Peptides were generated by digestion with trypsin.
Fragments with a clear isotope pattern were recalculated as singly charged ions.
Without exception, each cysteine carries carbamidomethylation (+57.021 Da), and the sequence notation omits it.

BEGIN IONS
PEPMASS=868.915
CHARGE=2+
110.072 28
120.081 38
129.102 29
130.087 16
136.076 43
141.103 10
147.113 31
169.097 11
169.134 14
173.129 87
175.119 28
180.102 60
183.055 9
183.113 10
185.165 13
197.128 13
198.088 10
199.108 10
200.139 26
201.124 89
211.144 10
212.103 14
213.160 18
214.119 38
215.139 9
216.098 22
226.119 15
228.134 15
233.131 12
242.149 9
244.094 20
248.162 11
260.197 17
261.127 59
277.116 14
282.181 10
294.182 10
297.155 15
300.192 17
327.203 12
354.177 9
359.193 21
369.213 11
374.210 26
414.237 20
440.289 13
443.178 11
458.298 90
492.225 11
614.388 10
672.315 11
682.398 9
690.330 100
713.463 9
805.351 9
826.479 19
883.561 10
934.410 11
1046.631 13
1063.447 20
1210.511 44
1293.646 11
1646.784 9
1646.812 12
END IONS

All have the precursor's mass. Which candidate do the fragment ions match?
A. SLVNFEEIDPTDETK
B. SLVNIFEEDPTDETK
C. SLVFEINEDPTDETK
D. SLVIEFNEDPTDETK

B
Matched fragment ions of the b and y series: 8 for A, 11 for B, 8 for C and 8 for D.

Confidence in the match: 0.99
Explained peaks:
120.08	immonium F
129.10	y1-H2O
130.09	y1-NH3
147.11	y1
173.13	a2
183.11	b2-H2O
201.12	b2
248.16	y2
282.18	b3-H2O
300.19	b3
327.20	LVN internal
359.19	y3-H2O
414.24	b4
440.29	LVNI internal
443.18	EDPT internal
492.23	y4
672.32	y6-H2O
690.33	y6
805.35	y7
934.41	y8
1063.45	y9
1210.51	y10